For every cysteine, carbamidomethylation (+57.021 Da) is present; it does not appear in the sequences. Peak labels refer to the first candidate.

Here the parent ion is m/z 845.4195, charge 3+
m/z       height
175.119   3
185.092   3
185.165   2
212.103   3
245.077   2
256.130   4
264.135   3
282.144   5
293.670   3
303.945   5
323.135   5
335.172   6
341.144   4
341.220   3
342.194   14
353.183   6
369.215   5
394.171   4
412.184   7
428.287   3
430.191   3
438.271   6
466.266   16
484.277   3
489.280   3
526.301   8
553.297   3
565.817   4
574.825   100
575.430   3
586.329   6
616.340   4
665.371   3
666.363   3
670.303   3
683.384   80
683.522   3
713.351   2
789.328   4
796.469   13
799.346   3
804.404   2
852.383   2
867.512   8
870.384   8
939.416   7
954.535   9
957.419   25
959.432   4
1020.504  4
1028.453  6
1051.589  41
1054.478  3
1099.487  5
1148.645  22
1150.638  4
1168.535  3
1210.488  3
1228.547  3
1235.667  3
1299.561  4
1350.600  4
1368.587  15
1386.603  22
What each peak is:
m/z 175.119: y1 +R
m/z 489.280: y5
m/z 586.329: y6 +P
m/z 293.670: y6^2
m/z 683.384: y7 +P
m/z 342.194: y7^2
m/z 796.469: y8 +L
m/z 867.512: y9 +A
m/z 954.535: y10 +S
m/z 1051.589: y11 +P
m/z 526.301: y11^2
m/z 1148.645: y12 +P
m/z 574.825: y12^2
m/z 1235.667: y13 +S
m/z 430.191: b5
m/z 1099.487: b11
m/z 1228.547: b12 +E
m/z 1299.561: b13 +A
m/z 1386.603: b14 +S
m/z 665.371: y7-H2O
m/z 666.363: y7-NH3
m/z 565.817: y12-H2O^2
m/z 341.144: b4-H2O
m/z 412.184: b5-H2O
m/z 1368.587: b14-H2O
m/z 185.092: internal-SP
m/z 245.077: internal-ED
m/z 256.130: internal-ASP
m/z 264.135: internal-SPP-H2O
m/z 282.144: internal-SPP
m/z 353.183: internal-ASPP
m/z 369.215: internal-PSAL
m/z 466.266: internal-PPSAL
m/z 670.303: internal-PAKEED
Interpretation: EAGTAPAKEEDEASPPSALPPGLGSR
Probability: 99%
Mods: none
Precursor mass error: +2.8 ppm
Protein: MyBP-C slow (Mybpc1, G0YZM8)
Order not fixed by the main ion series: E1-A5, P6-D11, G22-S25

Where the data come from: The sample analysed here came from Mus musculus. For digestion, trypsin was used. The instrument was Q Exactive HF, and the fragmentation method was HCD.